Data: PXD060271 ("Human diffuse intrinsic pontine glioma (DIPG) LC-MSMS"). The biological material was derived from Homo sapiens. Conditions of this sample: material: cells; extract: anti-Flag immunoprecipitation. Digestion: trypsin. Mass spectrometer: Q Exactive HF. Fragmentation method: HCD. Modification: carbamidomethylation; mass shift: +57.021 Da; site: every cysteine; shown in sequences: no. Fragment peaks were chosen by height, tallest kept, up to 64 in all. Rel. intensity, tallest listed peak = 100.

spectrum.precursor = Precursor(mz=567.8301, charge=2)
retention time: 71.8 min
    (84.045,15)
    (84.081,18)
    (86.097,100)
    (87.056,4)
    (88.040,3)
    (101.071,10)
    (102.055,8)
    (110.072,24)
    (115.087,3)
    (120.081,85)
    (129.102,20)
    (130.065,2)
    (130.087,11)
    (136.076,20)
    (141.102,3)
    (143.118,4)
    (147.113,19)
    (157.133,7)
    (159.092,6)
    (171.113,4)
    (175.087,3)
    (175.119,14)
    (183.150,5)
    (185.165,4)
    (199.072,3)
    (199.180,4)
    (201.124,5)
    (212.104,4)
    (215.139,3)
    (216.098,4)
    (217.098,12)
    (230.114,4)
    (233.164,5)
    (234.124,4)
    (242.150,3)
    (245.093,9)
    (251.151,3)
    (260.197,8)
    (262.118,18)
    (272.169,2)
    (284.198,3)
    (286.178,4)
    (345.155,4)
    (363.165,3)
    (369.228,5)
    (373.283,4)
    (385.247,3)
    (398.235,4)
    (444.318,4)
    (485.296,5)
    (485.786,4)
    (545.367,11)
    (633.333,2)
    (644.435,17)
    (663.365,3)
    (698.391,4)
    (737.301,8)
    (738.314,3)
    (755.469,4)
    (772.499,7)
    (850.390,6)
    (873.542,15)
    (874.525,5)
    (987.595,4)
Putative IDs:
- FNTQVTALIK (firm)
Calculated monoisotopic mass: 1133.6445 Da; Mass error: +1.0 ppm; Explained intensity: 69%; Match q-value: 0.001; From protein: Nardilysin (NRDC, O43847); Residues: 1014-1023; Organism: Homo sapiens; Precursor neutral mass: 1133.646 Da; Order taken from the database: none
Interpreted peaks: y1 at 147.113 | y2 at 260.197 | y3 at 373.283 | y4 at 444.318 | y5 at 545.367 | y6 at 644.435 | y7 at 772.499 | y8 at 873.542 | y9 at 987.595 | b2 at 262.118 | b3 at 363.165 | y1-H2O at 129.102 | y1-NH3 at 130.087 | y7-NH3 at 755.469 | y9-H2O++ at 485.296 | y9-NH3++ at 485.786 | b2-NH3 at 245.093 | b3-H2O at 345.155 | a2 at 234.124 | internal-VT at 201.124 | internal-TQ-H2O at 212.104 | internal-NT at 216.098 | internal-TQ at 230.114 | internal-TAL at 286.178 | internal-VTAL at 385.247 | imm. Q-NH3 at 84.045 | imm. K-NH3 at 84.081 | imm. L/I at 86.097 | imm. N at 87.056 | imm. Q at 101.071 | imm. F at 120.081